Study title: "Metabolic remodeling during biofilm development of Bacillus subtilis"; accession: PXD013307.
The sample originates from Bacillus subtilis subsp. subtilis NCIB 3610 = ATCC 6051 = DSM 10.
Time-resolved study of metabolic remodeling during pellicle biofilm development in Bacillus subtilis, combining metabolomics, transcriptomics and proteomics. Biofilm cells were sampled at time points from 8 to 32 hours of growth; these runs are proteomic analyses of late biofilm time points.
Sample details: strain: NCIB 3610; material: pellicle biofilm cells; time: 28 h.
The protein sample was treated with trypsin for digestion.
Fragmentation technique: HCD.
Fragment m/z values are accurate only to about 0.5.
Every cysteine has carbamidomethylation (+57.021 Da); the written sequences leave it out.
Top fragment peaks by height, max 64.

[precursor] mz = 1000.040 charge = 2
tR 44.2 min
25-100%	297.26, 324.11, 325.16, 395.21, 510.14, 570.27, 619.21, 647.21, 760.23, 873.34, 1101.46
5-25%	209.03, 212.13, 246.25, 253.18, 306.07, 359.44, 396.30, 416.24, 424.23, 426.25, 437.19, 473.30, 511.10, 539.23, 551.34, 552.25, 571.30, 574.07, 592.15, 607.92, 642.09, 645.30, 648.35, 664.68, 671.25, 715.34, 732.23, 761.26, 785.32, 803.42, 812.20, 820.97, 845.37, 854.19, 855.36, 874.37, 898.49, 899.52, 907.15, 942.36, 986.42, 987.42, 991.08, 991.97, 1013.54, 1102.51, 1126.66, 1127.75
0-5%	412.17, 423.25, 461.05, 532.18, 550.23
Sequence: DAHADHIILDINTPGGLVK (confidence 99%)
Modified residues: none; Molecular formula: C88H143N25O28; Calculated monoisotopic mass: 1998.0534 Da; Bond coverage: 16 of 18; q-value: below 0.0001; Source protein: Membrane protein NfeD1b (nfeD1, P54465); Location: 59-77; Species: Bacillus subtilis; Observed mass: 1998.065 Da; Stretches of unproven order: D1-A2, V18-K19
Fragment matches: {"y2+": 246.25, "b3-H2O+": 306.07, "b3+": 324.11, "b4+": 395.21, "y4+": 416.24, "y5+": 473.30, "b5+": 510.14, "b5+ iso1": 511.10, "b10++": 551.34, "y6+": 570.27, "y6+ iso1": 571.30, "b11++": 607.92, "a6+": 619.21, "b6+": 647.21, "b6+ iso1": 648.35, "y7+": 671.25, "b13++": 715.34, "a7+": 732.23, "b7+": 760.23, "b7+ iso1": 761.26, "y8+": 785.32, "y15++": 803.42, "b16++": 820.97, "a8+": 845.37, "b8+": 873.34, "b8+ iso1": 874.37, "y9+": 898.49, "y9+ iso1": 899.52, "y17++": 907.15, "b9+": 986.42, "b9+ iso1": 987.42, "precursor-H2O++": 991.08, "y10+": 1013.54, "b10+": 1101.46, "b10+ iso1": 1102.51, "y11+": 1126.66, "y11+ iso1": 1127.75}